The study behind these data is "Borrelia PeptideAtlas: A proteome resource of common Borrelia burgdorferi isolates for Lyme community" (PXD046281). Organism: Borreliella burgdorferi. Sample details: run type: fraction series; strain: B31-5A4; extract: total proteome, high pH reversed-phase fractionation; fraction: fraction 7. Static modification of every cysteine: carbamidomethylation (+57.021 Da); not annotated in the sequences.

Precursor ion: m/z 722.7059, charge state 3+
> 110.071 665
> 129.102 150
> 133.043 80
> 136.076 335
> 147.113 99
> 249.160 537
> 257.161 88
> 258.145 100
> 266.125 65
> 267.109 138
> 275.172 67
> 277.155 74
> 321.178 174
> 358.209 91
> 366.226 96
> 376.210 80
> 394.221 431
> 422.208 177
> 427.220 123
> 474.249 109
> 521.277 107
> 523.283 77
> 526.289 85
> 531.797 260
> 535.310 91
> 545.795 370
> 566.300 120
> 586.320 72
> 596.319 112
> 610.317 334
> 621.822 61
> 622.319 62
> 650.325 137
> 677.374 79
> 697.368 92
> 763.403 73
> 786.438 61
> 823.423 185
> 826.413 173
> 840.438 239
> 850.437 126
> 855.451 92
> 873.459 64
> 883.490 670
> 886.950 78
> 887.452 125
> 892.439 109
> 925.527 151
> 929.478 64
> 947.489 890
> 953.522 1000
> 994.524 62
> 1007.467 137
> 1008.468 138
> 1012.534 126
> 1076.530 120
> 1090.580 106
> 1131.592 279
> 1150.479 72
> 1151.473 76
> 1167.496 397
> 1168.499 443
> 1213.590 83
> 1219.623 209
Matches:
  KGAHPVSYLHEPSIEVM[Oxidation]QK | 99%
Modifications: oxidation on M17; Formula: C96H152N26O29S; Bond coverage: 14 of 18; Stretches of unproven order: K1-A3, P5-S7
Peak labels:
> 110.071 665 "imm. H"
> 129.102 150 "y1-H2O"
> 133.043 80 "?"
> 136.076 335 "imm. Y"
> 147.113 99 "y1"
> 249.160 537 "int(YL-CO)"
> 257.161 88 "b3"
> 258.145 100 "y2-NH3"
> 266.125 65 "int(GAH)"
> 267.109 138 "int(HE)"
> 275.172 67 "y2"
> 277.155 74 "int(YL)"
> 321.178 174 "?"
> 358.209 91 "y3-CH4SO"
> 366.226 96 "a4"
> 376.210 80 "b4-H2O"
> 394.221 431 "b4"
> 422.208 177 "y3"
> 427.220 123 "int(EPSI)"
> 474.249 109 "y8^2"
> 521.277 107 "y4"
> 523.283 77 "?"
> 526.289 85 "int(PSIEV)"
> 531.797 260 "?"
> 535.310 91 "?"
> 545.795 370 "b10^2"
> 566.300 120 "?"
> 586.320 72 "y5-CH4SO"
> 596.319 112 "?"
> 610.317 334 "b11^2"
> 621.822 61 "?"
> 622.319 62 "?"
> 650.325 137 "y5"
> 677.374 79 "b7"
> 697.368 92 "int(PVSYLH)"
> 763.403 73 "y6"
> 786.438 61 "y7-CH4SO"
> 823.423 185 "b15^2"
> 826.413 173 "?"
> 840.438 239 "b8"
> 850.437 126 "y7"
> 855.451 92 "?"
> 873.459 64 "?"
> 883.490 670 "y8-CH4SO"
> 886.950 78 "y15^2"
> 887.452 125 "y15^2 M+1"
> 892.439 109 "?"
> 925.527 151 "a9"
> 929.478 64 "y8-H2O"
> 947.489 890 "y8"
> 953.522 1000 "b9"
> 994.524 62 "?"
> 1007.467 137 "?"
> 1008.468 138 "?"
> 1012.534 126 "y9-CH4SO"
> 1076.530 120 "y9"
> 1090.580 106 "b10"
> 1131.592 279 "?"
> 1150.479 72 "?"
> 1151.473 76 "?"
> 1167.496 397 "?"
> 1168.499 443 "?"
> 1213.590 83 "y10"
> 1219.623 209 "b11"